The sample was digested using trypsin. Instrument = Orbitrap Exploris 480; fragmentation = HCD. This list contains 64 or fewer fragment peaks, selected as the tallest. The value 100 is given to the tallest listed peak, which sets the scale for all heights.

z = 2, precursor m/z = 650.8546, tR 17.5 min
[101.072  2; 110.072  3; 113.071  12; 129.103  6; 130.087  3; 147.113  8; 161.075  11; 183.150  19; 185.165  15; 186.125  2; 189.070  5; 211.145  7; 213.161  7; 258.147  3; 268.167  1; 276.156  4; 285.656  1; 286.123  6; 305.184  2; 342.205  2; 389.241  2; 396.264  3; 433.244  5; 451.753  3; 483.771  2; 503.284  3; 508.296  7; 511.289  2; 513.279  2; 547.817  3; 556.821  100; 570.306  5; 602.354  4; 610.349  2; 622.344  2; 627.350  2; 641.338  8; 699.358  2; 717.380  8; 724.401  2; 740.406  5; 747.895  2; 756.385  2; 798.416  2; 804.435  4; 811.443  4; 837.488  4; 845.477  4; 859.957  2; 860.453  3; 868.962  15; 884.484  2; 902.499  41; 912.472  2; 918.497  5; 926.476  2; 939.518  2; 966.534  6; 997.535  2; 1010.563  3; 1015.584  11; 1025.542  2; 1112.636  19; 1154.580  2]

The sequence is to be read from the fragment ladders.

Neutral precursor mass: 1299.695 Da, from m/z 650.8546 at charge 2+.

y ladder, starting at 19.018 for water plus a proton, read from the C-terminus:
y1 147.113: +128.095 = K
y2 276.156: +129.043 = E
y3 389.241: +113.085 = L/I
y4 503.284: +114.043 = N
y5 602.354: +99.070 = V
y6 717.380: +115.026 = D
y7 845.477: +128.097 = K
y8 902.499: +57.022 = G
y9 1015.584: +113.085 = L/I
y10 1112.636: +97.052 = P
What remains between the final y ion and the whole peptide (MH+)? 188.07 = possibly G + M, or S + T (order not shown)

b ions in order from the N-terminus, measured from a proton (1.007):
b2 189.070: +188.063 = possibly G + M, or S + T (order not shown)
b3 286.123: +97.053 = P
b 699.358: +413.235 = a gap, left open
b 798.416: +99.058 = V
b 912.472: +114.056 = N
b 1025.542: +113.070 = L/I
Mass difference, last b ion to MH+ minus H2O: 257.15 = possibly E + K, or R + T (order not shown)

These steps get as far as [gap 188.063]PLGKDVNLEK, leaving the gaps open. Read L as L or I.

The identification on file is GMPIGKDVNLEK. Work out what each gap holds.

188.063 Da is GM, whose residues add up to 188.062.
Calculated mass 1299.686 Da; observed 1299.695 Da.

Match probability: 99%
Fragment ions: y1-H2O (129.103) | y1-NH3 (130.087) | y1 (147.113) | a2 (161.075) | int. PI-CO (183.150) | int. GK (186.125) | b2 (189.070) | int. PI (211.145) | y2-H2O (258.147) | int. PIG (268.167) | y2 (276.156) | b3 (286.123) | y3 (389.241) | int. PIGK (396.264) | y8++ (451.753) | y4 (503.284) | y9++ (508.296) | int. PIGKD (511.289) | b10++ (513.279) | y10-H2O++ (547.817) | y10++ (556.821) | y5 (602.354) | y11++ (622.344) | b7 (699.358) | y6 (717.380) | b8 (798.416) | y7 (845.477) | y8-H2O (884.484) | y8 (902.499) | b9 (912.472) | y9 (1015.584) | b10 (1025.542) | y10 (1112.636)
Looks chimeric with: LVEIARAEGAQAVAHGATGK (3+), giving b2 (213.161) | y3 (305.184) | b3 (342.205) | y5 (433.244) | y6 (570.306) | y7 (641.338) | y8 (740.406) | y9 (811.443) | b10 (1010.563)